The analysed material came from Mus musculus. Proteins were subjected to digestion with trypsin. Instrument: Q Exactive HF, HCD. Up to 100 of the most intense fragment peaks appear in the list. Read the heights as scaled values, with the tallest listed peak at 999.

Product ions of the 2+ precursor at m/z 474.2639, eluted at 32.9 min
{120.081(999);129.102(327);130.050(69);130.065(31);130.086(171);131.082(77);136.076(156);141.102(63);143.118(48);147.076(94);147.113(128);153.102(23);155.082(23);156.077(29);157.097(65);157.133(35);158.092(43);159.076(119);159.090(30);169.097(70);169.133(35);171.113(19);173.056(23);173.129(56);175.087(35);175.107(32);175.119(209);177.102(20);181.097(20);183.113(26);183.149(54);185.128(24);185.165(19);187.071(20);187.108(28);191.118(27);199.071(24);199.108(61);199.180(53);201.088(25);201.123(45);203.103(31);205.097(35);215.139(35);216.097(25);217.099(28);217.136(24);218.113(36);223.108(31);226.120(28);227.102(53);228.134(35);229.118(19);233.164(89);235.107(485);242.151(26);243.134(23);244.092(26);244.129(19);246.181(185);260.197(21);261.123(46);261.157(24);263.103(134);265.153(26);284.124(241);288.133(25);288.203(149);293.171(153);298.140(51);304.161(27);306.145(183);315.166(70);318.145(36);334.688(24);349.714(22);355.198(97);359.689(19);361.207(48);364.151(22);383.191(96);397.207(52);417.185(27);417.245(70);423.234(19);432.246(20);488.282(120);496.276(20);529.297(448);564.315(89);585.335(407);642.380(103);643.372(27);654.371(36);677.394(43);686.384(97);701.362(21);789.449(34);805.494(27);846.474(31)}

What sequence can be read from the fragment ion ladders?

Precursor m/z 474.2639, charge 2+, neutral mass 946.513 Da.

Here is the y series, read from the C-terminus and starting from water plus a proton (19.018):
y1 147.113: +128.095 = K
y2 246.181: +99.068 = V
y3 361.207: +115.026 = D
y4 432.246: +71.039 = A
y5 529.297: +97.051 = P
y6 642.380: +113.083 = L/I
y7 789.449: +147.069 = F
y8 846.474: +57.025 = G
Step from the last y ion to MH+: 101.05 = T

b series (read from the N-terminus; start 1.007, a proton):
b2 159.076: +158.069 = a gap consistent with A + S, or G + T
b3 306.145: +147.069 = F

The peptide matched here is TGFLPADVK; its mass is calculated as 946.512 Da. These steps cannot tell L from I.

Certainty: near certain, 99%
Assigned peaks:
  120.081 Imm-F
  129.102 y1-H2O
  130.086 y1-NH3
  131.082 a2
  147.113 y1
  159.076 b2
  246.181 y2
  265.153 y5^2+
  284.124 int PAD
  288.133 b3-H2O
  306.145 b3
  361.207 y3
  383.191 int PADV
  397.207 int LPAD
  432.246 y4
  529.297 y5
  642.380 y6
  789.449 y7
  846.474 y8